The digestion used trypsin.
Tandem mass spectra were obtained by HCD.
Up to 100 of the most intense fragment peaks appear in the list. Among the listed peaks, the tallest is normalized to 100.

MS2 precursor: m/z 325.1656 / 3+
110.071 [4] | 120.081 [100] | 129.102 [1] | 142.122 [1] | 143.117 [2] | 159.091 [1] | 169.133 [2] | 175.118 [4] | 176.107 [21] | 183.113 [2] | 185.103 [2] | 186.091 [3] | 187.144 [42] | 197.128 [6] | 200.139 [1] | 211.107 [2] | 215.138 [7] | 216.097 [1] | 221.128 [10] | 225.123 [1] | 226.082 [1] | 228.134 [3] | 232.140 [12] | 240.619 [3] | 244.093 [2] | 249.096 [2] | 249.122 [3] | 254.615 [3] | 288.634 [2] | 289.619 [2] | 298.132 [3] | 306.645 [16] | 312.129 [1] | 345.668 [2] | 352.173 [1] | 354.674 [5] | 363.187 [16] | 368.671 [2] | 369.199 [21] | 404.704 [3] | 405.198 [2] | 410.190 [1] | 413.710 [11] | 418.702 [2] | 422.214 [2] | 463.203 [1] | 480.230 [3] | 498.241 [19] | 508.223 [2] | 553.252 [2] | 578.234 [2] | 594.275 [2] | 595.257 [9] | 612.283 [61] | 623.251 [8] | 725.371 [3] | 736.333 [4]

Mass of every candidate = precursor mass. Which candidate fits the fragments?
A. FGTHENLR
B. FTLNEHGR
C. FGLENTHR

B, that is, FTLNEHGR. Matching b and y ions: 2 for A, 11 for B and 2 for C.

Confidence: 0.99
Assignments:
175.12: y(1)
232.14: y(2)
369.20: y(3)
185.10: y(3)(2+)
498.24: y(4)
612.28: y(5)
306.65: y(5)(2+)
725.37: y(6)
363.19: y(6)(2+)
413.71: y(7)(2+)
249.12: b(2)
352.17: y(3)-NH3
480.23: y(4)-H2O
240.62: y(4)-H2O(2+)
594.28: y(5)-H2O
595.26: y(5)-NH3
298.13: y(5)-NH3(2+)
354.67: y(6)-NH3(2+)
404.70: y(7)-H2O(2+)
405.20: y(7)-NH3(2+)
221.13: a(2)
187.14: int. TL-CO
197.13: int. TL-H2O
200.14: int. LN-CO
215.14: int. TL
216.10: int. NE-CO
226.08: int. NE-H2O
228.13: int. LN
244.09: int. NE
110.07: H immonium
120.08: F immonium